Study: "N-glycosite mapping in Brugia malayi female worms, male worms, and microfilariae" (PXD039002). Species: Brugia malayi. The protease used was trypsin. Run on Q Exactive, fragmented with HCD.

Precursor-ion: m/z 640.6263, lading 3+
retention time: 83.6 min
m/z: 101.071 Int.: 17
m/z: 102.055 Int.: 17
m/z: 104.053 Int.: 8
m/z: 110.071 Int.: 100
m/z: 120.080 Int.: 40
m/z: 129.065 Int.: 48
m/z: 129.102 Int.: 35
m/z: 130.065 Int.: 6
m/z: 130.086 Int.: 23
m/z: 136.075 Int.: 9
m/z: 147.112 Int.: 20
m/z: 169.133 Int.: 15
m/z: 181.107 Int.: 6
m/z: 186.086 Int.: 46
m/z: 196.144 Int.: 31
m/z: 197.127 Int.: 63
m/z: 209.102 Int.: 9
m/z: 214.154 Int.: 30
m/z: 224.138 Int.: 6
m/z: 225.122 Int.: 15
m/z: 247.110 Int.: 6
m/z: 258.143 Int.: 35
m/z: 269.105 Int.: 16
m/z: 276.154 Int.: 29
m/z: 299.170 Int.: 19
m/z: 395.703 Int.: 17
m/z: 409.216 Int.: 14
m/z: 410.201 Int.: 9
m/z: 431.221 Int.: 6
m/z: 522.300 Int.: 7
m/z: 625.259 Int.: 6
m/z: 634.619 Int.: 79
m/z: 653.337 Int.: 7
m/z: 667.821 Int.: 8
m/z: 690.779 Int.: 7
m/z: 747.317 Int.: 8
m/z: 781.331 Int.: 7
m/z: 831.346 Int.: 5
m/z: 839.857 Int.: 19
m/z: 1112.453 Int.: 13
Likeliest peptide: QIGQIMHAMEQDFDEK
Chance of being right: 0.99
Precursor mass error: +0.9 ppm | Explained intensity: 78% | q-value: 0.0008 | Protein match: BMA-PAT-10, isoform c (Bma-pat-10, A0A1I9G673) | Measured neutral mass: 1918.857 Da | Stretches of unproven order: Q1-I2, A8-E10, Q11-D14
Annotation:
* 101.07 = a_1
* 102.06 = imm E
* 104.05 = imm M
* 110.07 = imm H
* 120.08 = imm F
* 129.10 = y_1-H2O
* 130.09 = y_1-NH3
* 147.11 = y_1
* 181.11 = int(HA-CO)
* 186.09 = int(GQ)
* 209.10 = int(HA)
* 214.15 = a_2
* 224.14 = b_2-H2O
* 225.12 = b_2-NH3
* 258.14 = y_2-H2O
* 269.11 = int(MH)
* 276.15 = y_2
* 299.17 = b_3
* 395.70 = b_7-H2O^2
* 409.22 = b_4-H2O
* 410.20 = b_4-NH3
* 431.22 = b_8-H2O^2
* 522.30 = b_5-H2O
* 625.26 = y_10^2
* 634.62 = precursor-H2O^3
* 653.34 = b_6-H2O
* 690.78 = y_11^2
* 747.32 = y_12^2
* 781.33 = y_6
* 831.35 = y_14-NH3^2
* 839.86 = y_14^2
* 1112.45 = y_9